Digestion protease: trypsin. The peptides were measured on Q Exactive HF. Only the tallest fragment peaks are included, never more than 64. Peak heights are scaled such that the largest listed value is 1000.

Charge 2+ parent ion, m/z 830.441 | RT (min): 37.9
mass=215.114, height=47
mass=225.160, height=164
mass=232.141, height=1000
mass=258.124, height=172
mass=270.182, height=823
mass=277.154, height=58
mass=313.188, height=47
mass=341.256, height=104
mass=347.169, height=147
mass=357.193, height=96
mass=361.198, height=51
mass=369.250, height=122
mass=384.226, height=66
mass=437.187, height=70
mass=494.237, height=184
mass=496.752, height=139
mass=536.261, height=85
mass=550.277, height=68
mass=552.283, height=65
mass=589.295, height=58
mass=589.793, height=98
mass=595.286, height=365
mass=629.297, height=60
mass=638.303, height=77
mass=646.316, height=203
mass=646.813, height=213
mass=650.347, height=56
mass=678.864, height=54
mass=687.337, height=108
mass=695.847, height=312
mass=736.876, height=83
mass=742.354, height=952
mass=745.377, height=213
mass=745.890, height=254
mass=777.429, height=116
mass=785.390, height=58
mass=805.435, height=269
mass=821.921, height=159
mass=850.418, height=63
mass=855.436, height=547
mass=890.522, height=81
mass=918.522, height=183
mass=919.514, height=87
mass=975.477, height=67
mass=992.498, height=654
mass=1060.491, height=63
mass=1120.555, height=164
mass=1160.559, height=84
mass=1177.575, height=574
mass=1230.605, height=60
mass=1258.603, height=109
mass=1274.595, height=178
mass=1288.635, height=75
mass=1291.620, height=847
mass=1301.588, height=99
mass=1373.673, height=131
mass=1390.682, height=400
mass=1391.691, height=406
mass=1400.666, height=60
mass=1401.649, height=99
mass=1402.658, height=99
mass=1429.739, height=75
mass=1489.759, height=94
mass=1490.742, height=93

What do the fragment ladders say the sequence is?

Since the precursor at m/z 830.441 has charge 2+, its neutral mass is 1658.867 Da.

y ions in order from the C-terminus, measured from water plus a proton (19.018):
y2 232.141: +213.123 = a gap that may be G + R, or N + V (this step gives no order)
y3 347.169: +115.028 = D
y4 494.237: +147.068 = F
y5 595.286: +101.049 = T
y6 742.354: +147.068 = F
y7 855.436: +113.082 = L/I
y8 992.498: +137.062 = H
y9 1120.555: +128.057 = Q
y10 1177.575: +57.020 = G
y11 1291.620: +114.045 = N
y12 1390.682: +99.062 = V
y13 1489.759: +99.077 = V
MH+ minus the last y ion: 170.12 = a gap that may be A + V, or G + L/I (this step gives no order)

b series (read from the N-terminus; start 1.007, a proton):
b ion 270.182: +269.175 = a gap that may be L/I + R (this step gives no order)
b ion 369.250: +99.068 = V
b ion 805.435: +436.185 = unidentified residues
b ion 918.522: +113.087 = L/I

These steps get as far as <170.12>VVNGQHLFTFD<213.123>, leaving the gaps open. Leu and Ile weigh the same, so both are written L.

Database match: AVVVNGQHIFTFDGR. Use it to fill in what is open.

- AV: calculated 170.106, observed 170.12
- GR: calculated 213.123, observed 213.123
Its calculated mass is 1658.853 Da, and the precursor gives 1658.867.

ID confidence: 90%
Matched peaks: 232.14 = y2, 347.17 = y3, 494.24 = y4, 595.29 = y5, 742.35 = y6, 855.44 = y7, 992.50 = y8, 496.75 = y8++, 1120.56 = y9, 1177.58 = y10, 589.30 = y10++, 1291.62 = y11, 646.32 = y11++, 1390.68 = y12, 695.85 = y12++, 1489.76 = y13, 745.38 = y13++, 270.18 = b3, 369.25 = b4, 805.44 = b8, 918.52 = b9, 215.11 = y2-NH3, 975.48 = y8-NH3, 1160.56 = y10-NH3, 1274.60 = y11-NH3, 1373.67 = y12-NH3, 687.34 = y12-NH3++, 736.88 = y13-NH3++, 341.26 = a4, 890.52 = a9, 821.92 = precursor-NH3++, 313.19 = internal VVN, 437.19 = internal NGQH, 646.81 = y11++ M+1, 1391.69 = y12 M+1